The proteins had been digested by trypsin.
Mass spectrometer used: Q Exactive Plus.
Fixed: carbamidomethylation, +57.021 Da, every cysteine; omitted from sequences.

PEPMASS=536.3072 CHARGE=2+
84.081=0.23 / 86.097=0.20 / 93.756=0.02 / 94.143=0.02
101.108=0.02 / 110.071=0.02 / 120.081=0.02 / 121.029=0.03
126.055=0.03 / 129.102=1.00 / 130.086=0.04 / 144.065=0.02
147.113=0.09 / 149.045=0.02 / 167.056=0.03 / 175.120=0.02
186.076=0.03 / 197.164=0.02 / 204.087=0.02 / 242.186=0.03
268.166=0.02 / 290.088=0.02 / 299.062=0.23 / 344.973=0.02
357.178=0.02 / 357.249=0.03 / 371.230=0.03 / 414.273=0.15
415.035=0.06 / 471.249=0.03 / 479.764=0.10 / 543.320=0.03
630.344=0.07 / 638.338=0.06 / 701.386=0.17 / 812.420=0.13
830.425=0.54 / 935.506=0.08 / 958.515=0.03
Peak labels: 147.113 is y1 | 357.249 is y3 | 414.273 is y4 | 543.320 is y5 | 630.344 is y6 | 701.386 is y7 | 830.425 is y8 | 958.515 is y9 | 479.764 is y9++ | 242.186 is b2 | 371.230 is b3 | 812.420 is b8 | 129.102 is y1-H2O | 130.086 is y1-NH3 | 471.249 is y9-NH3++ | 268.166 is GPL internal | 84.081 is imm. K-NH3 | 86.097 is imm. L/I | 101.108 is imm. K
ID: IKEASEGPLK (very high)
Modifications: none | Elemental formula: C47H82N12O16 | Precursor error: +2.5 ppm | Organism: Plasmodium berghei